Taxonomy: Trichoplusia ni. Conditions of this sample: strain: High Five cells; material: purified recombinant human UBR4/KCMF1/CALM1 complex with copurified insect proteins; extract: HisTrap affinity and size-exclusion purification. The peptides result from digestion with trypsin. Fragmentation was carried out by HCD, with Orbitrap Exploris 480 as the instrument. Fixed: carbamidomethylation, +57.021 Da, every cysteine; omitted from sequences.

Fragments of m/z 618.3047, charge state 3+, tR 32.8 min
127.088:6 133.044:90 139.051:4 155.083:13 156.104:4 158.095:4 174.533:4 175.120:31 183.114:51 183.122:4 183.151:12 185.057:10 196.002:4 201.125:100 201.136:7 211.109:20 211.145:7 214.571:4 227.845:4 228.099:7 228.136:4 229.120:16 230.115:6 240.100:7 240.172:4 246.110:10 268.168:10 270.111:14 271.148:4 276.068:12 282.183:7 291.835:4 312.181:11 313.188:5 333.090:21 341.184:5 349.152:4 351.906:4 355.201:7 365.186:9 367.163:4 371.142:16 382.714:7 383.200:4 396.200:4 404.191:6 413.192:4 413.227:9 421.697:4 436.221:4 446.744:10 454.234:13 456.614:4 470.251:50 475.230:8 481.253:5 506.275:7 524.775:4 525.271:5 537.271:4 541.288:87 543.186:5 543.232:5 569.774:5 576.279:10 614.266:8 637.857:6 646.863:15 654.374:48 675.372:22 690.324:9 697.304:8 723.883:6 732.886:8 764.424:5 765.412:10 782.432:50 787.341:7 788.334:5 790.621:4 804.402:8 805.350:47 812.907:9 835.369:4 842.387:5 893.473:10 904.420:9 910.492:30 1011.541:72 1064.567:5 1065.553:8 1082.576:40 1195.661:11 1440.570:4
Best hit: EVCDGPLATQQLAGTHR (0.99)
Modified residues: only the fixed ones
Formula: C76H125N25O27S
Calculated mass: 1851.8897 Da
Precursor mass error: +1.4 ppm
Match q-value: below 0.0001
Protein: Fatty acid synthase (LOC113498344, A0A7E5W0P0)
Neutral mass: 1851.892 Da
Order not fixed by the main ion series: E1-V2
Fragment matches: internal-GP-28 (127.09) | immonium C(cam) (133.04) | internal-GP (155.08) | y1-17 (158.10) | y1 (175.12) | internal-PL-28 (183.15) | a2 (201.13) | b2-18 (211.11) | internal-PL (211.15) | b2 (229.12) | internal-TQ (230.12) | internal-GPL (268.17) | internal-DGP (270.11) | y5^2 (271.15) | internal-CD (276.07) | internal-PLA (282.18) | y2 (312.18) | internal-QLA (313.19) | internal-CDG (333.09) | b3-18 (371.14) | y7-18^2 (382.71) | y3-17 (396.20) | y3 (413.23) | y8-18^2 (446.74) | y4 (470.25) | y9^2 (506.28) | y5 (541.29) | b5-18 (543.19) | y12-18^2 (637.86) | y12^2 (646.86) | y6 (654.37) | y13^2 (675.37) | y14-18^2 (723.88) | y14^2 (732.89) | y7-18 (764.42) | y7-17 (765.41) | y7 (782.43) | y15^2 (812.91) | y8-17 (893.47) | y8 (910.49) | y9 (1011.54) | y10-18 (1064.57) | y10-17 (1065.55) | y10 (1082.58) | y11 (1195.66)